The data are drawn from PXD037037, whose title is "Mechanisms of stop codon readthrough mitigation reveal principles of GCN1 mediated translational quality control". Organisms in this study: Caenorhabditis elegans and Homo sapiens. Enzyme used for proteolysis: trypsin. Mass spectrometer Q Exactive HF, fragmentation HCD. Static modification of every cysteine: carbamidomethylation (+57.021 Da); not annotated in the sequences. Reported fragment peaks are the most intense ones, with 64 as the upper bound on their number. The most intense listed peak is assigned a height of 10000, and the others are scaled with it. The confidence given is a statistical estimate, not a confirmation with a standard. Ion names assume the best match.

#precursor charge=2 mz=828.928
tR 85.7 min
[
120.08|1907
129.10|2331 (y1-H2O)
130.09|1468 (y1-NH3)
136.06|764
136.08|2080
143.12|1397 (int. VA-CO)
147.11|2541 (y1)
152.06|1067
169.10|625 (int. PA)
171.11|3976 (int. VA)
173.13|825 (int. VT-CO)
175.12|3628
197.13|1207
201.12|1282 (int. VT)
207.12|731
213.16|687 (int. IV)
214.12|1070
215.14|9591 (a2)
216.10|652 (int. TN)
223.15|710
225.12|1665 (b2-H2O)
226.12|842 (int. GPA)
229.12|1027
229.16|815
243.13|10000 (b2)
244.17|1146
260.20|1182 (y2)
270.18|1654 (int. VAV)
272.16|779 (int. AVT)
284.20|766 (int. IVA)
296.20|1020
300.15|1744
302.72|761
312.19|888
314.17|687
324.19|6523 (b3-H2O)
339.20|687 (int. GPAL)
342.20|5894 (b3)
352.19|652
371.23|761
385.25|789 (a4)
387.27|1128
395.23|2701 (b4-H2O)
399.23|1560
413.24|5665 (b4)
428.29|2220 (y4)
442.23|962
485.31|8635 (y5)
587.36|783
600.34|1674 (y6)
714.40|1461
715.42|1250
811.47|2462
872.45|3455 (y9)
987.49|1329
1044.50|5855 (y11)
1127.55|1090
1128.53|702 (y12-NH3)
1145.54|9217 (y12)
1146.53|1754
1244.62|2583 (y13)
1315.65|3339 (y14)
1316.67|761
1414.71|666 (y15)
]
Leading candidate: EIVAVTGDGTNDGPALK
Conf.: 0.99
Molecular formula: C70H117N19O27
Monoisotopic mass: 1655.8366 Da
Cleavages seen: 11 of 16
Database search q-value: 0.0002
Protein match: Plasma membrane calcium-transporting ATPase mca-1 (mca-1, G5EFR6)
Protein positions: 815-831
Species: Caenorhabditis elegans
Observed mass: 1655.841 Da